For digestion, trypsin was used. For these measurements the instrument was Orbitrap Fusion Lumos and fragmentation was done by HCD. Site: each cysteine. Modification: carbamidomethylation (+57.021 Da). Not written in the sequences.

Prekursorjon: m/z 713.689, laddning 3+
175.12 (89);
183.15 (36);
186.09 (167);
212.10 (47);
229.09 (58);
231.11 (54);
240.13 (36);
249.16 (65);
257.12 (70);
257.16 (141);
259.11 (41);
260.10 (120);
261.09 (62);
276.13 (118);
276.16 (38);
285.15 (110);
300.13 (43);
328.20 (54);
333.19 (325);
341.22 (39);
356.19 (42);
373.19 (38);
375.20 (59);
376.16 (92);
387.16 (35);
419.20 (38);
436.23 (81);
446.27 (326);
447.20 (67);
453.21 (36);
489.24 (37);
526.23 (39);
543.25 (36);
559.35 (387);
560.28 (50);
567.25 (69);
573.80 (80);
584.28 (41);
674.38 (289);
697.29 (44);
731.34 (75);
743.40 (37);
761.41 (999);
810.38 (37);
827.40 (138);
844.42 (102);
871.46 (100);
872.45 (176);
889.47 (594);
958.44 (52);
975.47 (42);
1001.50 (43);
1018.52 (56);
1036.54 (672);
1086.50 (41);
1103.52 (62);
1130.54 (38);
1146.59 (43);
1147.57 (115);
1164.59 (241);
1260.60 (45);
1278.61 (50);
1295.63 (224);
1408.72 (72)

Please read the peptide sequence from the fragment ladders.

The uncharged mass of the precursor at m/z 713.689 (3+) is 2138.045 Da.

Reading the y ions from the C-terminus, with water plus a proton (19.018) as the start:
y1 175.12: +156.10 = R
y2 276.16: +101.04 = T
y3 333.19: +57.03 = G
y4 446.27: +113.08 = L/I
y5 559.35: +113.08 = L/I
y6 674.38: +115.03 = D
y7 761.41: +87.03 = S
y8 889.47: +128.06 = Q
y9 1036.54: +147.07 = F
y10 1164.59: +128.05 = Q
y11 1295.63: +131.04 = M
y12 1408.72: +113.09 = L/I
Last y ion to MH+: 730.33 = an unread stretch

Stepping through the b ions from the N-terminus, beginning from a proton (1.007):
b 186.09: +185.08 = a gap that may be A + N, or G + Q (this step gives no order)
b 285.15: +99.06 = V
b 356.19: +71.04 = A
b 584.28: +228.09 = a gap that may be M + P, or N + N (this step gives no order)
b 731.34: +147.06 = F
b 844.42: +113.08 = L/I
b 975.47: +131.05 = M
b 1103.52: +128.05 = Q

Putting the steps together: (185.08 Da)VA(228.09 Da)FLMQFQSDLLGTR. This is not a full sequence. L = Leu or Ile.

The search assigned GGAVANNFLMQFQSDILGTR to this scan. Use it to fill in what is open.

The gap of 185.08 is GGA, calculated 185.080.
The gap of 228.09 is NN, calculated 228.086.
The peptide's calculated mass is 2138.058 Da.

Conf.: almost certain, 99%
Marked peaks:
  175.12 y1
  186.09 b3
  229.09 int. NN
  257.16 a4
  260.10 int. MQ
  276.13 int. QF
  276.16 y2
  285.15 b4
  300.13 int. ANN
  328.20 a5
  333.19 y3
  356.19 b5
  373.19 int. LMQ
  375.20 int. NFL
  376.16 int. NNF
  436.23 y8-H2O²⁺
  446.27 y4
  447.20 int. ANNF
  453.21 b6-NH3
  489.24 int. NNFL
  559.35 y5
  567.25 b7-NH3
  573.80 y10-H2O²⁺
  584.28 b7
  674.38 y6
  731.34 b8
  743.40 y7-H2O
  761.41 y7
  827.40 b9-NH3
  844.42 b9
  871.46 y8-H2O
  872.45 y8-NH3
  889.47 y8
  958.44 b10-NH3
  975.47 b10
  1018.52 y9-H2O
  1036.54 y9
  1086.50 b11-NH3
  1103.52 b11
  1146.59 y10-H2O
  1147.57 y10-NH3
  1164.59 y10
  1278.61 y11-NH3
  1295.63 y11
  1408.72 y12